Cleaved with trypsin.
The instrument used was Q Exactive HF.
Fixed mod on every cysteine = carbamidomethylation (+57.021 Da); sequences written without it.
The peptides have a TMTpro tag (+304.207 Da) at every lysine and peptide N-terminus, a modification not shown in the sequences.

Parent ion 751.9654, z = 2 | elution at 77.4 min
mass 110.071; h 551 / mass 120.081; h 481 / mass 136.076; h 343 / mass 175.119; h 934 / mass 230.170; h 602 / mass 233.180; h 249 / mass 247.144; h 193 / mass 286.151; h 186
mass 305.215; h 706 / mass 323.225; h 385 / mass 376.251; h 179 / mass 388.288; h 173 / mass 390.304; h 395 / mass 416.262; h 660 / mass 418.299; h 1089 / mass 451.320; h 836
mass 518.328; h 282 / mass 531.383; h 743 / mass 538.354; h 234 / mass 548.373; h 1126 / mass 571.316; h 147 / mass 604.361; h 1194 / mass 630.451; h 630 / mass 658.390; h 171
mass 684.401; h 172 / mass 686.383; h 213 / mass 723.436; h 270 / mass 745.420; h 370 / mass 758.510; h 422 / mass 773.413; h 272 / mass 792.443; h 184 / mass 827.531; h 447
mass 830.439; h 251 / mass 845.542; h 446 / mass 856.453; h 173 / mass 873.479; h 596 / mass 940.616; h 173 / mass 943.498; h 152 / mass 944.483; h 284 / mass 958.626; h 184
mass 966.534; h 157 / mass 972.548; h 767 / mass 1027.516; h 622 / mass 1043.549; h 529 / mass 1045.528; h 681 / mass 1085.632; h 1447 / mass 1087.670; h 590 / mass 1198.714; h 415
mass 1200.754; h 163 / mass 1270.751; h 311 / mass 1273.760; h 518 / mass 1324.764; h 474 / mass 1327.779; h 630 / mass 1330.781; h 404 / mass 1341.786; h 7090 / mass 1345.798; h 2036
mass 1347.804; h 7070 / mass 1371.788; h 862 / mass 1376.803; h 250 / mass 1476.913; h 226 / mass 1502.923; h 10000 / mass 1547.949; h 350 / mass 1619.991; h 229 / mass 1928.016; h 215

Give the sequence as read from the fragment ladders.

The precursor appears at m/z 751.9654 with charge 2+; its neutral mass is 1501.916 Da.

y series, reading in from the C-terminus, initial value water plus a proton (19.018):
y1 175.119: +156.101 = R
y3 416.262: +241.143 = a gap (could be L/I + Q, in either order)
y5 658.390: +242.128 = a gap (could be E + L/I, in either order)
y6 745.420: +87.030 = S
y7 873.479: +128.059 = Q
y8 972.548: +99.069 = V
y9 1085.632: +113.084 = L/I
From the final y ion to the whole peptide (MH+): 417.29 = L/I with the terminal +304.21

b ions read from the N-terminal end; the starting point is a proton (1.007):
b1 418.299: +417.292 = L/I with the terminal +304.21
b2 531.383: +113.084 = L/I
b3 630.451: +99.068 = V
b4 758.510: +128.059 = Q
b5 845.542: +87.032 = S
b6 958.626: +113.084 = L/I
b7 1087.670: +129.044 = E
b8 1200.754: +113.084 = L/I
MH+ - H2O - last b ion: 284.16 = a gap (could be Q + R, in either order)

Across the two ladders, b 1200.754 to the complement of y 175.119: 128.06 = Q

For the matched peptide, LLVQSIELQR, the calculated mass is 1501.915 Da. Note that the steps do not separate L from I.

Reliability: secure, 99%
What each peak is:
p: 1502.92
y9: 1085.63
b1: 418.30
y1: 175.12
y8: 972.55
b2: 531.38
whole tag: 305.22
y3: 416.26
b3: 630.45
y7: 873.48
b7: 1087.67
b5-18: 827.53
b5: 845.54
b4: 758.51
a1: 390.30
y6: 745.42
y2-17: 286.15
b6: 958.63
y7-17: 856.45
b6-18: 940.62
y5: 658.39
b8: 1200.75